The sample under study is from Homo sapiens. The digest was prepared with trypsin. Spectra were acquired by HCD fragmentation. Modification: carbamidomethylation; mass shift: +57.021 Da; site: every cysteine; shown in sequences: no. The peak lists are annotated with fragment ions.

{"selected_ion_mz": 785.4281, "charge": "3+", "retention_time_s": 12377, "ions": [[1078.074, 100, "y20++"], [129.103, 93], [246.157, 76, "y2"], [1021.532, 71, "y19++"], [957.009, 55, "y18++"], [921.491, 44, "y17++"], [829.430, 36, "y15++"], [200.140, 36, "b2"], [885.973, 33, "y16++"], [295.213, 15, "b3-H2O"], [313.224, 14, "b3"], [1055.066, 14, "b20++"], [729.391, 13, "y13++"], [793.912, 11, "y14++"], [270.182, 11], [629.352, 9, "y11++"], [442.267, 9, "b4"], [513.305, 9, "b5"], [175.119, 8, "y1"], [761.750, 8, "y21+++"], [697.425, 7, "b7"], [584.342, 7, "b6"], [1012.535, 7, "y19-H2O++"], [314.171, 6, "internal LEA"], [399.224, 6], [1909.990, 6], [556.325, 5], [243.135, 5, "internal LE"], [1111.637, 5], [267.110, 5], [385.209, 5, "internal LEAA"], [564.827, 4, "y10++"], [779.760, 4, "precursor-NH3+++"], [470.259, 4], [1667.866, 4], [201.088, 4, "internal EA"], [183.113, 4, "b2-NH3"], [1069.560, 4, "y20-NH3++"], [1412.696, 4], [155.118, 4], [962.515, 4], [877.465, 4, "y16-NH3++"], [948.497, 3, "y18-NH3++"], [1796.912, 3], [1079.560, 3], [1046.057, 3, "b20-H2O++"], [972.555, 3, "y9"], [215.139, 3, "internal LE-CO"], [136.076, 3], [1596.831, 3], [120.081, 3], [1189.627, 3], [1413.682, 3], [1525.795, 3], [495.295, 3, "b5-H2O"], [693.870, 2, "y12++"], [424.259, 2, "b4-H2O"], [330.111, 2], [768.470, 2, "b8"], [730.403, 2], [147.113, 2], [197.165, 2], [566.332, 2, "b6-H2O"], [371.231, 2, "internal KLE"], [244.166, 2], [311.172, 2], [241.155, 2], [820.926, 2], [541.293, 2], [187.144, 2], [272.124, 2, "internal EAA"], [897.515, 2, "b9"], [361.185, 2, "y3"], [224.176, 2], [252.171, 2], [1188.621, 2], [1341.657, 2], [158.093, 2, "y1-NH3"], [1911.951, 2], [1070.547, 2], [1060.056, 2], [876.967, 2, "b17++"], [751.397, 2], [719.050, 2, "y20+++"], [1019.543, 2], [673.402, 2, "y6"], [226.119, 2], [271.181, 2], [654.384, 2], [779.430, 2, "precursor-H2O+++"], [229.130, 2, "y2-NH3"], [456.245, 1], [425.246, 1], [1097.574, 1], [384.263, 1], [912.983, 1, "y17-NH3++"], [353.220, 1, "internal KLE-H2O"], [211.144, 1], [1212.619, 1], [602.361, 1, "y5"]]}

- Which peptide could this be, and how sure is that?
  AKLEAAIAEAEERGELALKDAR
Conf.: 99%